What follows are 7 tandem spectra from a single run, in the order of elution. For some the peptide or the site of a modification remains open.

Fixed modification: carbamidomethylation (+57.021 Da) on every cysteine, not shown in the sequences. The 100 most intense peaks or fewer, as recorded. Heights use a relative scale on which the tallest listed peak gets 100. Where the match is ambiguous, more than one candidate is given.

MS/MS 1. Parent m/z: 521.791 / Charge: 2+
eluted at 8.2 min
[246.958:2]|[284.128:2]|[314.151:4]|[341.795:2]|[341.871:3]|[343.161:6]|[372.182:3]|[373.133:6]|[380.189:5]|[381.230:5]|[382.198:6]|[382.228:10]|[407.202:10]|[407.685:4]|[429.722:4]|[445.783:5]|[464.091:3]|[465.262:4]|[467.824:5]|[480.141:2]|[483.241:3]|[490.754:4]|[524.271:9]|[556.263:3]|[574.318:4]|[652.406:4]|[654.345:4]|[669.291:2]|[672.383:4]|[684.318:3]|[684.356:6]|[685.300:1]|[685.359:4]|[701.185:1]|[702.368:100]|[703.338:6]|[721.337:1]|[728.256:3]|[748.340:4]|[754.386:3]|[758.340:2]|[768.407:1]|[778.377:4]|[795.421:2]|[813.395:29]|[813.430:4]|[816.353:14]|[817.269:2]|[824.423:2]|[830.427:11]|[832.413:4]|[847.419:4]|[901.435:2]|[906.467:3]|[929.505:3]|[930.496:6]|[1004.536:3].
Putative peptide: IVQPSHPHK (0.95)
Residues whose order the peaks leave open: P4-H6, P7-K9
What each peak is: y3 (381.230) | y7-NH3 2+ (407.202) | PSHPH internal (556.263) | y6-H2O (684.356) | y6-H2O M+1 (685.359) | y6 (702.368) | y7-NH3 (813.395) | y7 (830.427) | y8 (929.505)

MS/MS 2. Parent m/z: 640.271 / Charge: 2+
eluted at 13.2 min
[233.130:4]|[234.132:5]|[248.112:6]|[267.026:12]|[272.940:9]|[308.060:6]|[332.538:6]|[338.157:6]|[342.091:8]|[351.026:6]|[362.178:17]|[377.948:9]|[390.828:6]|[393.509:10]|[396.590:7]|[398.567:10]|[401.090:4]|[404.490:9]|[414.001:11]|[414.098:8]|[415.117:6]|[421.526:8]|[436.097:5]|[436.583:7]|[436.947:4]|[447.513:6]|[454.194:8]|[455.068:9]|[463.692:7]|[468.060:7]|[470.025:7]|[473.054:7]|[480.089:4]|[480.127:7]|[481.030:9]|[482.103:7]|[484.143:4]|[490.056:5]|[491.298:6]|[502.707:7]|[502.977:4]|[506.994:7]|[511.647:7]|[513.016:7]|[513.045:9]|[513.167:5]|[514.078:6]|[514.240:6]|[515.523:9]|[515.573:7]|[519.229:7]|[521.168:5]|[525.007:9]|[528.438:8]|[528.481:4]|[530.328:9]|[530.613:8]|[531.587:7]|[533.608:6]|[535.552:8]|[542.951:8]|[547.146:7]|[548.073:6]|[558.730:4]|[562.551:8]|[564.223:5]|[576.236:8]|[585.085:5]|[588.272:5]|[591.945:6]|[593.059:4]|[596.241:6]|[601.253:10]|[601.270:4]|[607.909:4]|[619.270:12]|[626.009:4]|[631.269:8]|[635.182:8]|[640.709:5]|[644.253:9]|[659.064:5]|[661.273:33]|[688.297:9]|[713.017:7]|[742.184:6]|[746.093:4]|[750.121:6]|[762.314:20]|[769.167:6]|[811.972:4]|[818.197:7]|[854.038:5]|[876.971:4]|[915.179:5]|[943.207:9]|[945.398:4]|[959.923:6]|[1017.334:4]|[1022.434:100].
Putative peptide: AGEPYTPNDCR (0.99)
Residues whose order the peaks leave open: A1-G2, P4-Y5, N8-D9, C10-R11
What each peak is: y7-H2O 2+ (454.194) | y8-H2O 2+ (502.707) | y4 (564.223) | y9 2+ (576.236) | y10-NH3 2+ (596.241) | b6-H2O (601.253) | b6 (619.270) | parent-H2O 2+ (631.269) | y5-NH3 (644.253) | y5 (661.273) | PYTPND internal (688.297) | y6 (762.314) | b9 (945.398) | y8 (1022.434)

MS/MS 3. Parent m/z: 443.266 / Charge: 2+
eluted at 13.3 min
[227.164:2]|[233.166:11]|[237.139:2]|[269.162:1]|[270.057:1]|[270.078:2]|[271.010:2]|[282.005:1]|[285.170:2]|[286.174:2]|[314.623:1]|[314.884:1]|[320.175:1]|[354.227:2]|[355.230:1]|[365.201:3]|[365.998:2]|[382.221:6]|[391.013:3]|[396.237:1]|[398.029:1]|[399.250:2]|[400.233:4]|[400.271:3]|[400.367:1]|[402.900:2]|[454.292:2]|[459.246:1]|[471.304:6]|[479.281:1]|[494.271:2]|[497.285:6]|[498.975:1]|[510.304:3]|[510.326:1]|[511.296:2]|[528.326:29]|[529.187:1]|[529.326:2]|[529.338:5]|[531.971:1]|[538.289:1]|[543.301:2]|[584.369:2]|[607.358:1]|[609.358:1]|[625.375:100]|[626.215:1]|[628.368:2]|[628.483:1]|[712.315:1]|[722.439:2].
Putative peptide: FLPGARPK (0.95)
Residues whose order the peaks leave open: F1-L2, R6-K8
What each peak is: a2 (233.166) | PGAR internal (382.221) | y3 (400.271) | y4 (471.304) | y5-NH3 (511.296) | y5 (528.326) | y5 M+1 (529.326) | y6 (625.375)

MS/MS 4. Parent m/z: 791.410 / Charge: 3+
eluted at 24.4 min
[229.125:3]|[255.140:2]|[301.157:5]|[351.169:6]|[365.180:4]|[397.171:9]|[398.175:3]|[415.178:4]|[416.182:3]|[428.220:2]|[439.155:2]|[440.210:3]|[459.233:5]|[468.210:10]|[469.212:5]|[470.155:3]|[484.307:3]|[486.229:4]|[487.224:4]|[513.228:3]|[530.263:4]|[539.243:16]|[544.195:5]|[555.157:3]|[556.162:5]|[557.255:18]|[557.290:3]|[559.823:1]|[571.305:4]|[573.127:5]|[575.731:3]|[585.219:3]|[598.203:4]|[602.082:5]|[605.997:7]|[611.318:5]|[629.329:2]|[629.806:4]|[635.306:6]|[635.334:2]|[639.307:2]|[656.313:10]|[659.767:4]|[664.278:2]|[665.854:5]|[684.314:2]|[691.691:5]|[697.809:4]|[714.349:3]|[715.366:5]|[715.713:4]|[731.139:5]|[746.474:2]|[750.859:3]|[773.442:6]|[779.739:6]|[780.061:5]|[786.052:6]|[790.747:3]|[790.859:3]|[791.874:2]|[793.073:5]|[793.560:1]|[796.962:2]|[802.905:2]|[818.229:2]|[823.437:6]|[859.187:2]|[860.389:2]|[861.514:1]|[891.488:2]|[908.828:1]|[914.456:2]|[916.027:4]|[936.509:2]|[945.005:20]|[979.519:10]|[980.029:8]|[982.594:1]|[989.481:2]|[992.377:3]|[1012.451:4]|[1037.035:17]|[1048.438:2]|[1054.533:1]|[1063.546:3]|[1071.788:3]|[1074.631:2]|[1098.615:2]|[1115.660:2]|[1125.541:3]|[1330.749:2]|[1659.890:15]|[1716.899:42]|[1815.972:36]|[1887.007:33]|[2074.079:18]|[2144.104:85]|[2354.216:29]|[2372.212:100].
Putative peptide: EVADAAVGDTITDEKKPTAEALK (0.90)
Residues whose order the peaks leave open: E1-V2, D9-I11, T12-K23
What each peak is: b4-H2O (397.171) | b4-H2O M+1 (398.175) | b4 (415.178) | b5-H2O (468.210) | b5-H2O M+1 (469.212) | y9-H2O 2+ (484.307) | b5 (486.229) | b6-H2O (539.243) | b6 (557.255) | b7 (656.313) | y12 2+ (665.854) | y20 3+ (691.691) | y19 2+ (979.519) | y19 2+ M+1 (980.029) | y20 2+ (1037.035) | y21-H2O 2+ (1063.546) | b12-H2O (1125.541) | y15 (1659.890) | y16 (1716.899) | y17 (1815.972) | y18 (1887.007) | y21 (2144.104) | parent (2372.212)

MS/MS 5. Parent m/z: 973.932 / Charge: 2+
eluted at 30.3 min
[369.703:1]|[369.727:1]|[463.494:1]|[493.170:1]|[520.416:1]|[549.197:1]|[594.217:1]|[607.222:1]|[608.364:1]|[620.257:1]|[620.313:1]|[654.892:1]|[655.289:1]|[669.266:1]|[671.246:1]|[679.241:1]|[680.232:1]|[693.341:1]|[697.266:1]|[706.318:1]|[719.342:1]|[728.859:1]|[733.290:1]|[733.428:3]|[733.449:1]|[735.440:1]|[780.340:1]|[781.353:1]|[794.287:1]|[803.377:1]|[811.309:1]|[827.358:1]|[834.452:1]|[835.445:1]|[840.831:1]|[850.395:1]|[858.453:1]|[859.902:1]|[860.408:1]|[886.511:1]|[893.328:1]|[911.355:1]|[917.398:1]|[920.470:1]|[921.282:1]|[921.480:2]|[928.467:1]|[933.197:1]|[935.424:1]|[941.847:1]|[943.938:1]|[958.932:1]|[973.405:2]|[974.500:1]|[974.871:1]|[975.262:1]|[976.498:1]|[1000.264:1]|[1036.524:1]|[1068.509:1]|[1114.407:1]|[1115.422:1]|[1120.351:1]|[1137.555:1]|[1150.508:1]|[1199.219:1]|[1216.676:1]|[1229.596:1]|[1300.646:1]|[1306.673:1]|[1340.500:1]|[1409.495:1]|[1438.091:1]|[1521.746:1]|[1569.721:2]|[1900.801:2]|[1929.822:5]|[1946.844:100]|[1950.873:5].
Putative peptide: NDFDGFNTDSPEFGRTK (0.60)
What each peak is: b5 (549.197) | b6-NH3 (679.241) | y13-H2O 2+ (719.342) | y7 (834.452) | y15-H2O 2+ (850.395) | b8-H2O (893.328) | b8 (911.355) | y8 (921.480) | y9 (1036.524) | y10 (1137.555) | parent (1946.844)

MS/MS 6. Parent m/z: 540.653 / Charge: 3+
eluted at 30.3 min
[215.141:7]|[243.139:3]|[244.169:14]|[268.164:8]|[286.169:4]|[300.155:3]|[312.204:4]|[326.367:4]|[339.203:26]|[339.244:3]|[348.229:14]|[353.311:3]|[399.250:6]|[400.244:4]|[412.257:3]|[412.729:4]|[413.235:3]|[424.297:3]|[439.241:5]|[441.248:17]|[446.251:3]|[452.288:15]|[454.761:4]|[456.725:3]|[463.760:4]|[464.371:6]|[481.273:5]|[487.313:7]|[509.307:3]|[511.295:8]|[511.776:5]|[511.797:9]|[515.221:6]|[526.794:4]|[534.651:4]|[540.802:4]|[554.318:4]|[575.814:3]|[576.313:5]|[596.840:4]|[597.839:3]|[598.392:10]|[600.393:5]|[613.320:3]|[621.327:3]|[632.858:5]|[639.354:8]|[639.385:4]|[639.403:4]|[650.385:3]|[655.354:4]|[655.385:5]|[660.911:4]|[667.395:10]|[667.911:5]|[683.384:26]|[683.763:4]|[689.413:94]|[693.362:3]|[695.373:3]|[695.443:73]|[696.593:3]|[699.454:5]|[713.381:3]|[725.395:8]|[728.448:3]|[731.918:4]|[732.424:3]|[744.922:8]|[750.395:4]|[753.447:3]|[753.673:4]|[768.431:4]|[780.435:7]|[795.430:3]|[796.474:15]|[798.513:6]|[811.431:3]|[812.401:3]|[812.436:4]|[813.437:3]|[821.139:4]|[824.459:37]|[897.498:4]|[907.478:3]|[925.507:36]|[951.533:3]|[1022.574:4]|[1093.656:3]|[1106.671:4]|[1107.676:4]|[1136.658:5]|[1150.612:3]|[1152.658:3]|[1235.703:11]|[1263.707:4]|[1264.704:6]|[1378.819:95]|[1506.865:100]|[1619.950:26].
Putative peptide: IEGARPTVTPLGAIPK (0.99)
Residues whose order the peaks leave open: A4-R5, P6-T7, L11-G12, P15-K16
What each peak is: a2 (215.141) | b2 (243.139) | y2 (244.169) | PLG internal (268.164) | b3 (300.155) | PLGA internal (339.203) | y7 2+ (348.229) | b8 2+ (412.729) | b8 2+ M+1 (413.235) | PLGAI internal (452.288) | b10 2+ (511.776) | parent-H2O 3+ (534.651) | b12 2+ (596.840) | y6 (598.392) | y13 2+ (660.911) | y14 2+ (689.413) | y7 (695.443) | b7 (725.395) | y15-H2O 2+ (744.922) | b8 (824.459) | b9 (925.507) | b10 (1022.574) | y11 (1093.656) | a13 (1235.703) | b13 (1263.707) | y15 (1506.865) | parent (1619.950)

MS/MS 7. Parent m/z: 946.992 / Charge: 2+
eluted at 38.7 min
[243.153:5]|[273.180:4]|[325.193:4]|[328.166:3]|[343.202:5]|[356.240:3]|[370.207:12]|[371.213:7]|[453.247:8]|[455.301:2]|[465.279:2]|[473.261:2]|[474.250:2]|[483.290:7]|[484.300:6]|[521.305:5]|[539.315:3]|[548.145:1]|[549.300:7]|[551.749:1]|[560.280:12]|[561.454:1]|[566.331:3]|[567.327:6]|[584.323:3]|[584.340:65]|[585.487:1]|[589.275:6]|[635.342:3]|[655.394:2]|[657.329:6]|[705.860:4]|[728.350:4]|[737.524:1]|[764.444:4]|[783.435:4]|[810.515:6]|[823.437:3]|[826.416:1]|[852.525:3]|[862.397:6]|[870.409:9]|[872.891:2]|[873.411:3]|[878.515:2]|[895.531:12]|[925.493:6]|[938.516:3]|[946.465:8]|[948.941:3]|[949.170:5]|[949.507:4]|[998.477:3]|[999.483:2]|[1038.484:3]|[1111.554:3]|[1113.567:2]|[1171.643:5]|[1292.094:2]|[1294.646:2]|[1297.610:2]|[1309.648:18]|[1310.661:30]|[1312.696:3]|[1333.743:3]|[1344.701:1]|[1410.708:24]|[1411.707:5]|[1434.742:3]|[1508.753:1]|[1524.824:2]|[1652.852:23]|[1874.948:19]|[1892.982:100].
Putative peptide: LQQLTPTLQFYSSNPR (0.90)
Residues whose order the peaks leave open: L1-Q2, P6-T7, F10-Y11, S12-R16
What each peak is: b3 (370.207) | b3 M+1 (371.213) | a4 (455.301) | b4-H2O (465.279) | b4 (483.290) | y5 (560.280) | b5-H2O (566.331) | b5 (584.340) | y12 2+ (705.860) | b7-H2O (764.444) | y14 2+ (826.416) | y7 (870.409) | b8-NH3 (878.515) | b8 (895.531) | y8 (998.477) | y8 M+1 (999.483) | y9 (1111.554) | y11 (1309.648) | b11 (1333.743) | y12 (1410.708) | y12 M+1 (1411.707) | parent (1892.982)

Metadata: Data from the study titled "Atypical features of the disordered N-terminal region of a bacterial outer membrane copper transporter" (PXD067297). Organism: Caulobacter vibrioides NA1000. Protease for the digest: trypsin. MS used: timsTOF Pro.